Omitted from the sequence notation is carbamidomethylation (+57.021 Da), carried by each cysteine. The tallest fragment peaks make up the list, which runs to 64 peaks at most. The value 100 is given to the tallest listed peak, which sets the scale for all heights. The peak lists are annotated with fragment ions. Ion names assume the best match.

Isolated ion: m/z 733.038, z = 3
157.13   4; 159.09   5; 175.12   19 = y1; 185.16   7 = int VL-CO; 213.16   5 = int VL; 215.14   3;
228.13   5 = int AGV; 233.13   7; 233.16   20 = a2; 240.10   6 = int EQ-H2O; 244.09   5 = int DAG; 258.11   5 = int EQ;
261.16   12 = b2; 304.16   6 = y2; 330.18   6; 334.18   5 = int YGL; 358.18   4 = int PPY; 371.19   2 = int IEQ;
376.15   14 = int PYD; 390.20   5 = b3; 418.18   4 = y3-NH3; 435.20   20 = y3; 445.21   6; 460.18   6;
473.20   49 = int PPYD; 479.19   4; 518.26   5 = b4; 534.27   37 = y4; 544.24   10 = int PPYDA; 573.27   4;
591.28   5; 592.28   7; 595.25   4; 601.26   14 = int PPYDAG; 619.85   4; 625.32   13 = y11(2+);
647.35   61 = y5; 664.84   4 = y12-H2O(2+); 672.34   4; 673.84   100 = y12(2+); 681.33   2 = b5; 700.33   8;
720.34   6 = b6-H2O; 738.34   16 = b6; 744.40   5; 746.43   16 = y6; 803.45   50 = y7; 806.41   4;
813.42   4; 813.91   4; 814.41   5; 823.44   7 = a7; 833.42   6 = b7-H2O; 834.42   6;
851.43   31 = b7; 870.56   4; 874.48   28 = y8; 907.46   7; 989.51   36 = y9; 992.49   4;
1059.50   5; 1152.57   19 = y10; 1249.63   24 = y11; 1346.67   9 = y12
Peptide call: FIEQYGLPPYDAGVLVMER
Confidence: 0.99
Matched intensity: 85%
Backbone bonds with an ion: 17 of 18
Measured neutral mass: 2196.092 Da
Order not shown by the fragments: F1-I2

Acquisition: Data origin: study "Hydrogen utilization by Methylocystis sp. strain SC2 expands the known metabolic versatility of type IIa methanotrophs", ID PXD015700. Sample source (organism): Methylocystis hydrogenophila. Recorded for this sample: strain: SC2; material: cells. The proteins underwent trypsin digestion. Note that the instrument was Q Exactive.